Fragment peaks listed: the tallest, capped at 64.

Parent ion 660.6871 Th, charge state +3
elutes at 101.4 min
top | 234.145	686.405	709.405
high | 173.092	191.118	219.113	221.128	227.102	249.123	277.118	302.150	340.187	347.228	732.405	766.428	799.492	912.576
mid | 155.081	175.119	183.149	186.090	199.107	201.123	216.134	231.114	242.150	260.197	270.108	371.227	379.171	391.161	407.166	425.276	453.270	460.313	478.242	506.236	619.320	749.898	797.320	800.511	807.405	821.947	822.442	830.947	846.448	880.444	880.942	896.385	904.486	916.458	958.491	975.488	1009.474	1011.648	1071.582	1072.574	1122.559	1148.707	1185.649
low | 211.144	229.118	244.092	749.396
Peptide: ATFENPGDHVLLPEIISK
Confidence: firm
Runners-up: none
Chemical formula: C90H142N22O28 | Calculated mass: 1979.0364 Da | Mass error: +1.6 ppm | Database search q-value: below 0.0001 | Source protein: Glutamate/glutamine/aspartate/asparagine ABC transporter, periplasmic substrate-binding protein (SPO0519, Q5LW24) | Protein positions: 246-263 | Observed mass: 1979.039 Da | Order not shown by the fragments: A1-T2, P6-D8, P13-E14, S17-K18
Assignments:
155.081  b2-H2O
173.092  b2
183.149  int(LP-CO)
199.107  int(PE-CO)
201.123  int(IS)
211.144  int(LP)
216.134  y2-H2O
221.128  int(TF-CO)
227.102  int(PE)
231.114  int(TF-H2O)
234.145  y2
244.092  int(EN)
249.123  int(TF)
270.108  int(PGD)
277.118  int(FE)
302.150  b3-H2O
340.187  int(LPE)
347.228  y3
391.161  int(FEN)
407.166  int(PGDH)
453.270  int(LLPE)
460.313  y4
506.236  int(PGDHV)
619.320  int(PGDHVL)
686.405  y6
709.405  y13++
766.428  y14++
799.492  y7
821.947  y15-H2O++
822.442  y15-NH3++
830.947  y15++
904.486  y16++
912.576  y8
1011.648  y9
1148.707  y10

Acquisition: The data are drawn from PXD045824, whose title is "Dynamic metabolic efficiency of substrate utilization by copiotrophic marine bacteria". Species listed for the study: Alteromonas macleodii and Ruegeria pomeroyi DSS-3. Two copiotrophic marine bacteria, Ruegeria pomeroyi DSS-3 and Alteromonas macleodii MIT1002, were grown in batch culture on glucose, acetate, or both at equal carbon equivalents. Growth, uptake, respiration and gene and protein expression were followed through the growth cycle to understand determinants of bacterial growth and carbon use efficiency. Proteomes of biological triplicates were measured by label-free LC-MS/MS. Digestion: trypsin. Which instrument? Orbitrap Fusion.